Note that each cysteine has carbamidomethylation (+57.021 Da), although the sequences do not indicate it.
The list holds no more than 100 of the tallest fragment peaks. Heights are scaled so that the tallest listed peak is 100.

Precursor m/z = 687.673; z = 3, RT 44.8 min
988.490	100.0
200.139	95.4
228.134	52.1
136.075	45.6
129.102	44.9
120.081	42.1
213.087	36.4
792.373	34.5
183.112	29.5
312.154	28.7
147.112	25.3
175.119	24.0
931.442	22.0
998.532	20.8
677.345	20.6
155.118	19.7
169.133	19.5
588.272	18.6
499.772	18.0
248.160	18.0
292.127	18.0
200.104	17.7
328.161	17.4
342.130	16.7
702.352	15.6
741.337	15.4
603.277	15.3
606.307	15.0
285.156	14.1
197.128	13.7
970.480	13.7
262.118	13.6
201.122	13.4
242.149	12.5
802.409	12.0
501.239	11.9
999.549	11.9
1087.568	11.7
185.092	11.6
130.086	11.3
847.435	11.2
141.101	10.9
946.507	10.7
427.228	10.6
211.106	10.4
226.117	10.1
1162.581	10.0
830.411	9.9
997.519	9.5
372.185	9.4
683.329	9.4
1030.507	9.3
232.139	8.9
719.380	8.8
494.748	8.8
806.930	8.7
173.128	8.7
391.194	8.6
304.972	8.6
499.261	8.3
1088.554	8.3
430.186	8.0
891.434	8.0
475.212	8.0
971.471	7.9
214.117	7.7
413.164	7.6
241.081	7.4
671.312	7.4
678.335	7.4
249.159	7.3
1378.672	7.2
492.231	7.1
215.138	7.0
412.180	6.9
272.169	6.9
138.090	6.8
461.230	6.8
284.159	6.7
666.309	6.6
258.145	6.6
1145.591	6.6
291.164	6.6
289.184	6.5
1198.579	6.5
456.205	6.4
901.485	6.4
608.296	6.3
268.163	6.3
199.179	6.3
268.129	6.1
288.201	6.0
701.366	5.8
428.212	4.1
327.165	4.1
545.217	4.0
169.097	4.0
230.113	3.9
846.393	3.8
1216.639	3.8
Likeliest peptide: NLGSPDVYQVPVN(+0.98)GKEDTK
Confidence: very strong, 98%
Competing matches: none
Share of listed intensity explained: 45%
Protein: Fibrous sheath-interacting protein 2 (Fsip2, A2ARZ3)
Species: Mus musculus
Order not shown by the fragments: N1-L2, P5-V7, G14-K15, E16-D17
Explained peaks: 129.102: y1-H2O, 130.086: y1-NH3, 136.075: Y immonium, 147.112: y1, 200.139: a2, 211.106: b2-NH3, 228.134: b2, 248.160: y2, 258.145: internal LGS, 268.129: b3-NH3, 285.156: b3, 312.154: internal PDV, 372.185: b4, 391.194: internal VYQ, 475.212: y4-NH3, 492.231: y4, 494.748: y9^2, 603.277: internal PDVYQ, 666.309: b7-NH3, 677.345: y6, 683.329: b7, 792.373: y7, 846.393: b8, 891.434: y8, 970.480: y9-H2O, 971.471: y9-NH3, 988.490: y9, 1087.568: y10, 1198.579: y11-NH3, 1378.672: y12

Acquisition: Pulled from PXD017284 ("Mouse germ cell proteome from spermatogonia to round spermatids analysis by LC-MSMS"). The biological source of the sample is Mus musculus. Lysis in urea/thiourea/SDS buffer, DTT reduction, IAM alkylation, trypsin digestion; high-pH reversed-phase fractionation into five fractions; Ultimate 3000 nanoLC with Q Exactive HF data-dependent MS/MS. Sample details: material: male germ cells; time: round spermatids; fraction: fraction 1. enzyme=trypsin. MS2 spectra: HCD, acquired on Q Exactive HF.